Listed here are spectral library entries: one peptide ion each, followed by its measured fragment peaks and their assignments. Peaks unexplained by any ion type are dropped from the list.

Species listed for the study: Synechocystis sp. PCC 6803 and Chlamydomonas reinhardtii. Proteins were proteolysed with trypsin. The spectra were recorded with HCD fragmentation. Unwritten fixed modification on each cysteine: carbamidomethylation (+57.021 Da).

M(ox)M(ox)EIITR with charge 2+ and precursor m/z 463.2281
175.119 197 y1
231.079 197 b2-CH4SO
276.166 240 y2
295.077 237 b2
389.250 699 y3
424.120 117 b3
502.333 716 y4
631.375 999 y5
714.408 166 y6-CH4SO
Reliability: confident, 99%